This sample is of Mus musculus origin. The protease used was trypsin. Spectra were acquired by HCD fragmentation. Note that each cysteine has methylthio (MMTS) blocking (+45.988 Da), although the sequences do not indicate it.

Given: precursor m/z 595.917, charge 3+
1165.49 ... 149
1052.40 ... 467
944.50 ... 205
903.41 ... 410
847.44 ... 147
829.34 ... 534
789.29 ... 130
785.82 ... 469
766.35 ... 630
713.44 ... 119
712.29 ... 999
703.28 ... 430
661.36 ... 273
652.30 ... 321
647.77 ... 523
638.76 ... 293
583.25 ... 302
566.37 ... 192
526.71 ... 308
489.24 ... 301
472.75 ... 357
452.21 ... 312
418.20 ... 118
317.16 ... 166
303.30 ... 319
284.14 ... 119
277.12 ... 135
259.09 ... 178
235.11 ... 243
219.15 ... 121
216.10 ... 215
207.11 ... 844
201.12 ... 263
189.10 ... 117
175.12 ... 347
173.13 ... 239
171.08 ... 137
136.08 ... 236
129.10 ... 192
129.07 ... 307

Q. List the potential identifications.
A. GASFEELCHNYAQDR (almost certain, 99%)

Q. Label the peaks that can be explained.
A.
* 175.12 = y1
* 418.20 = y3
* 489.24 = y4
* 652.30 = y5
* 766.35 = y6
* 903.41 = y7
* 452.21 = y7^2
* 1052.40 = y8
* 526.71 = y8^2
* 1165.49 = y9
* 583.25 = y9^2
* 647.77 = y10^2
* 712.29 = y11^2
* 785.82 = y12^2
* 829.34 = y13^2
* 129.07 = b2
* 216.10 = b3
* 638.76 = y10-H2O^2
* 703.28 = y11-H2O^2
* 207.11 = SF-CO internal
* 235.11 = SF internal
* 259.09 = EE internal
* 277.12 = FE internal
* 136.08 = Y immonium

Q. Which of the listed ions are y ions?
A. y1, y3, y4, y5, y6, y7, y8, y9, y10, y11, y12 and y13.

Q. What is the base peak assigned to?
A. m/z 712.29, ion y11^2, the last 11 residues (EELCHNYAQDR), charge 2+.